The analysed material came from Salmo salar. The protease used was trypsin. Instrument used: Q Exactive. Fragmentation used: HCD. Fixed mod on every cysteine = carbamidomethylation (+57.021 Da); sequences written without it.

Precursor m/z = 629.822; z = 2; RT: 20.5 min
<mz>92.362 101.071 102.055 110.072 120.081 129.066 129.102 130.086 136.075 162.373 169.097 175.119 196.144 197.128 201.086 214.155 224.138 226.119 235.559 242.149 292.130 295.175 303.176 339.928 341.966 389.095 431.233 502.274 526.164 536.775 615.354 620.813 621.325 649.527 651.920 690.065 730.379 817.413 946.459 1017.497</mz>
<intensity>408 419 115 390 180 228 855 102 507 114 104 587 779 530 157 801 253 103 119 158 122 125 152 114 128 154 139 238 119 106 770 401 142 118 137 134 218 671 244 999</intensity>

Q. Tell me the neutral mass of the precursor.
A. 1257.629 Da. Working: subtract the proton mass 1.00728 from the m/z, then multiply by 2.

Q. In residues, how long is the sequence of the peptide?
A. 11 residues in total.

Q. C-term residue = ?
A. The residue is arginine (R).

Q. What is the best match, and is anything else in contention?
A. QIAESDLAQQR
Estimated probability: 99%

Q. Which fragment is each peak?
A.
ion	m/z
y1	175.119
y2	303.176
y3	431.233
y4	502.274
y5	615.354
y6	730.379
y7	817.413
y8	946.459
y9	1017.497
b2	242.149
b2-H2O	224.138
b3-H2O	295.175
a1	101.071
a2	214.155
p-H2O++	620.813
internal AE	201.086
imm E	102.055